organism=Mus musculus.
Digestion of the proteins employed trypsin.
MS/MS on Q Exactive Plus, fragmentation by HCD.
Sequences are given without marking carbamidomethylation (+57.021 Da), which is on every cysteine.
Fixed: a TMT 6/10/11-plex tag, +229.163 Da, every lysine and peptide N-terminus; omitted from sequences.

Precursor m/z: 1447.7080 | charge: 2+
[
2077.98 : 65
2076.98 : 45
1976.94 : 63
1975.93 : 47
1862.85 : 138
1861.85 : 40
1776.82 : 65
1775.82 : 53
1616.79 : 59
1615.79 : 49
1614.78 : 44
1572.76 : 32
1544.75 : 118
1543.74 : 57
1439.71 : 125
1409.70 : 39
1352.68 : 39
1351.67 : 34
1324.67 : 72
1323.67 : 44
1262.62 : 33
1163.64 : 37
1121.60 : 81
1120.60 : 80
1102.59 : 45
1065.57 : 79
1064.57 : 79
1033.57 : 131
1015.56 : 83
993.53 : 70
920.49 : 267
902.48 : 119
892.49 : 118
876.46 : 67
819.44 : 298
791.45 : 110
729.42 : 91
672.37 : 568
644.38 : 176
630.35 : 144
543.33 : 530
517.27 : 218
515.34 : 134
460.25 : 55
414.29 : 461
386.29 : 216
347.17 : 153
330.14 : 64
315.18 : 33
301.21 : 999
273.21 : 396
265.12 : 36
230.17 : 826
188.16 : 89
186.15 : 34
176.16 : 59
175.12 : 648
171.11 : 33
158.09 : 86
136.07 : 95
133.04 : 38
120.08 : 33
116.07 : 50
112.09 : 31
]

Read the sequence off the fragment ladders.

Precursor (2+) at m/z 1447.7080: neutral mass 2893.401 Da.

The y series is read from the C-terminus and starts from water plus a proton (19.018):
y1 175.12: +156.10 = R
y3 347.17: +172.05 = a gap that may be D + G (this step gives no order)
y4 460.25: +113.08 = L/I
y5 517.27: +57.02 = G
y6 630.35: +113.08 = L/I
y7 729.42: +99.07 = V
y8 892.49: +163.07 = Y
y9 993.53: +101.04 = T
y10 1064.57: +71.04 = A
y11 1163.64: +99.07 = V
y12 1323.67: +160.03 = C(+57.02)
y14 1543.74: +220.07 = a gap that may be G + Y (this step gives no order)
y15 1614.78: +71.04 = A
y17 1861.85: +247.07 = a gap that may be C(+57.02) + S (this step gives no order)
Last y -> MH+ (whole peptide): 1032.56 = a stretch that the mass alone does not identify

b ladder, starting at 1.007 for a proton, read from the N-terminus:
b1 301.21: +300.20 = A with the terminal +229.16
b2 414.29: +113.08 = L/I
b3 543.33: +129.04 = E
b4 672.37: +129.04 = E
b5 819.44: +147.07 = F
b6 920.49: +101.05 = T
b7 1033.57: +113.08 = L/I
b8 1120.60: +87.03 = S
b10 1351.67: +231.07 = a gap that may be A + C(+57.02) (this step gives no order)

Given the precursor mass, the b ion at 1120.60 and the y ion at 1614.78 break bonds that are 160.04 apart: C(+57.02)

These singly charged ions give only part of the sequence: ALEEFTLSCA[gap 220.07]CVATYVLGL[gap 172.05]R. L is written for L/I.

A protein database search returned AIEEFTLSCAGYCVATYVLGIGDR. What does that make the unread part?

220.07 Da is GY, whose residues add up to 220.085.
172.05 Da is GD, whose residues add up to 172.048.
Whole peptide: calculated 2893.419 Da, measured 2893.401.

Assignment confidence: 99%
Peak annotations: b1 = 301.21; whole tag = 230.17; y1 = 175.12; b4 = 672.37; b3 = 543.33; b2 = 414.29; a1 = 273.21; b5 = 819.44; b6 = 920.49; y5 = 517.27; a2 = 386.29; a4 = 644.38; y3 = 347.17; y6 = 630.35; a3 = 515.34; b7 = 1033.57; b6-H2O = 902.48; y8 = 892.49; a5 = 791.45; Y immonium = 136.07; y7 = 729.42; y1-NH3 = 158.09; b7-H2O = 1015.56; b8 M+1 = 1121.60; b8 = 1120.60; y10 M+1 = 1065.57; y10 = 1064.57; y9 = 993.53; y3-NH3 = 330.14; y15 M+2 = 1616.79; y14 = 1543.74; y4 = 460.25; y15 M+1 = 1615.79; b8-H2O = 1102.59; y12 = 1323.67; y15 = 1614.78; y17 = 1861.85; b10 M+1 = 1352.68; C(cam) immonium = 133.04; y11 = 1163.64; internal-TY = 265.12; b10 = 1351.67; F immonium = 120.08; b9-H2O = 1262.62; internal-VA = 171.11; R-NH3 immonium = 112.09